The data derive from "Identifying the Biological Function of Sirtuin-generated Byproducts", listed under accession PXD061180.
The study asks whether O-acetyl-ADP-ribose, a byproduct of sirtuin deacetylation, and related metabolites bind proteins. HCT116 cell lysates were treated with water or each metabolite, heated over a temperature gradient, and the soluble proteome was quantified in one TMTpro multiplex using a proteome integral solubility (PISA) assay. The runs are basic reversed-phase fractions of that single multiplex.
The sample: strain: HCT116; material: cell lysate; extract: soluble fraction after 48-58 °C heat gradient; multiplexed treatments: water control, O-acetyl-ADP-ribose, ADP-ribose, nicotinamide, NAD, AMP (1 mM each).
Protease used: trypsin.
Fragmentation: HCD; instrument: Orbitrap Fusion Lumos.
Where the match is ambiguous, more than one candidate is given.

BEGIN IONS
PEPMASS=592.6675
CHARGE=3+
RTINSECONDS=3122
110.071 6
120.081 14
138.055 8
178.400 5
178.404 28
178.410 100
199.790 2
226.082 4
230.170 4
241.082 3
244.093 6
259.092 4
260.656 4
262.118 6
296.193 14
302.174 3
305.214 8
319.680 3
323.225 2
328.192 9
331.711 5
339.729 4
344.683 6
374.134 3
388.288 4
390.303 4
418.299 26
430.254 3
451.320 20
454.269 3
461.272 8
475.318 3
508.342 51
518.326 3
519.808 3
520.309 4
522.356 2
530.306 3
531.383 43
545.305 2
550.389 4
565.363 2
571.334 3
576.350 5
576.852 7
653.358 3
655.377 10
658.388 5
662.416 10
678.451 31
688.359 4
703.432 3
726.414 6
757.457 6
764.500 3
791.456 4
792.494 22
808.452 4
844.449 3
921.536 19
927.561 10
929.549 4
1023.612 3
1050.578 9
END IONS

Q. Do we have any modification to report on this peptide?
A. Yes, the following: a TMTpro tag on the N-terminus, oxidation on M8 and a TMTpro tag on K10.

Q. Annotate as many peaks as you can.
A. 120.081 [imm. F], 226.082 [internal-NE-H2O], 241.082 [internal-EE-H2O], 244.093 [internal-NE], 259.092 [internal-EE], 262.118 [internal-FN], 296.193 [y3-CH4SO 2+], 305.214 [tag ion], 319.680 [y3-NH3 2+], 328.192 [y3 2+], 390.303 [a1], 418.299 [b1], 451.320 [y1], 508.342 [y2], 531.383 [b2], 571.334 [prec-CH4SO 3+], 655.377 [y3], 662.416 [y4-CH4SO], 678.451 [b3], 726.414 [y4], 764.500 [a4], 791.456 [y5-CH4SO], 792.494 [b4], 921.536 [b5], 1050.578 [b6]

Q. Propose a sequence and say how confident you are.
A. (tmtpro)-LLFNEEAM(ox)GK(tmtpro)
Assignment confidence: secure, 99%
Other contenders: none close

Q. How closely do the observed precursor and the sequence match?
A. The expected m/z is 592.6668, making the error +1.2 ppm.

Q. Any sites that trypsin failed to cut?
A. None present.

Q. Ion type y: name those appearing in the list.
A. y1, y2, y3 and y4.